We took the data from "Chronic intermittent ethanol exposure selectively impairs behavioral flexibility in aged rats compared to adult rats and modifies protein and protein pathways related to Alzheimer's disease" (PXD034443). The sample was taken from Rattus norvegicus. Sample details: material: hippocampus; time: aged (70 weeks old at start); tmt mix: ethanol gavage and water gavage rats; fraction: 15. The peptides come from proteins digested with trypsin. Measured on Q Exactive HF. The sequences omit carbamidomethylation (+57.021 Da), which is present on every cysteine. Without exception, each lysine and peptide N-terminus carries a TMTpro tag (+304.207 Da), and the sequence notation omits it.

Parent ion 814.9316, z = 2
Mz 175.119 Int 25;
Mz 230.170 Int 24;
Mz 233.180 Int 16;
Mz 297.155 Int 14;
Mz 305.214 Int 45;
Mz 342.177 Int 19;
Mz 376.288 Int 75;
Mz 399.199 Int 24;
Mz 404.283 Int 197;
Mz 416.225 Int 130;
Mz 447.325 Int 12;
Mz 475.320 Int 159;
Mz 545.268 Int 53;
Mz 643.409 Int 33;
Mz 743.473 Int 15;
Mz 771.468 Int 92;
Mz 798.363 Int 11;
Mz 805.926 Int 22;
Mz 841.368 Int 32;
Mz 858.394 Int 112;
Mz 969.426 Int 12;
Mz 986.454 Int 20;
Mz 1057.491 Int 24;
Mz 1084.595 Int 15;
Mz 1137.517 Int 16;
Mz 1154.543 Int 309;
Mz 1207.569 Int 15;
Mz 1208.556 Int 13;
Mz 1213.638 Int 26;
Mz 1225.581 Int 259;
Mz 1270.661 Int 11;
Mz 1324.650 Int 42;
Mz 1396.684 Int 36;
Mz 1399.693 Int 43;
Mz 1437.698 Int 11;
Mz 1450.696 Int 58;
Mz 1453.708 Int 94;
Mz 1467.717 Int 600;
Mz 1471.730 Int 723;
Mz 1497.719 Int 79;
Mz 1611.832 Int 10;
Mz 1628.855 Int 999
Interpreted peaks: y1 = 175.119, y4 = 416.225, y5 = 545.268, y8 = 858.394, y9 = 986.454, y10 = 1057.491, y11 = 1154.543, y12 = 1225.581, b1 = 404.283, b2 = 475.320, b4 = 643.409, b5 = 771.468, b8 = 1084.595, b9 = 1213.638, b10 = 1270.661, y3-NH3 = 342.177, y4-NH3 = 399.199, y8-NH3 = 841.368, y9-NH3 = 969.426, y11-NH3 = 1137.517, y12-H2O = 1207.569, y12-NH3 = 1208.556, a1 = 376.288, a2 = 447.325, a5 = 743.473, p-H2O++ = 805.926, p = 1628.855, internal PAQ = 297.155, whole tag = 305.214
Match: VAPAQPSEEGPSR
Posterior probability: 0.99
Mods: only the fixed ones
Molecular formula: C63[13C]7H114N18[15N]2O24
Error: -0.2 ppm
Explained intensity: 61%
Bonds covered: 9 of 12
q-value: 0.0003
Source protein: Eukaryotic translation initiation factor 4B (Eif4b, Q5RKG9)
Residues: 512-524
Taxon: Rattus norvegicus
Residues whose order the peaks leave open: P6-E8, P11-S12